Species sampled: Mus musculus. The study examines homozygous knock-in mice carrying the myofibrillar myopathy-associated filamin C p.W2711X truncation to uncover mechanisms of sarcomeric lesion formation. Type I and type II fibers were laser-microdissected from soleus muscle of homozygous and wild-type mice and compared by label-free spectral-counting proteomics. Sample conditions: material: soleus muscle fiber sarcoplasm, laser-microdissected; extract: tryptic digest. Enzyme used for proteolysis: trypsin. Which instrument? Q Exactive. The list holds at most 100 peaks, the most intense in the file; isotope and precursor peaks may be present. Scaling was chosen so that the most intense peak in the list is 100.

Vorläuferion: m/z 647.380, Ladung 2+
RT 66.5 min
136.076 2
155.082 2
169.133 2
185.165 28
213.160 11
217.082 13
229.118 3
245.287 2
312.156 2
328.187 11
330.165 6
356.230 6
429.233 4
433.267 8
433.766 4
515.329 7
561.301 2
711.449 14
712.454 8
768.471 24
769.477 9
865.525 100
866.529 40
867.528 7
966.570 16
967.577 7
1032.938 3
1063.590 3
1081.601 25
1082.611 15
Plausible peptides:
  VLDTPGPVLNLR (secure)
Mods: none; Monoisotopic mass: 1292.7452 Da; Backbone bonds with an ion: 6 of 11; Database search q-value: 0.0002; Source protein: Titin (Ttn, A2ASS6); Protein's organism: Mus musculus
Assignments: 155.082 is int(PG) | 185.165 is a2 | 213.160 is b2 | 217.082 is int(DT) | 229.118 is int(LD) | 312.156 is int(LDT-H2O) | 328.187 is b3 | 330.165 is int(LDT) | 356.230 is y6 2+ | 429.233 is b4 | 433.267 is y8 2+ | 433.766 is y8 2+ iso1 | 515.329 is y4 | 711.449 is y6 | 712.454 is y6 iso1 | 768.471 is y7 | 769.477 is y7 iso1 | 865.525 is y8 | 866.529 is y8 iso1 | 867.528 is y8 iso2 | 966.570 is y9 | 967.577 is y9 iso1 | 1063.590 is y10-H2O | 1081.601 is y10 | 1082.611 is y10 iso1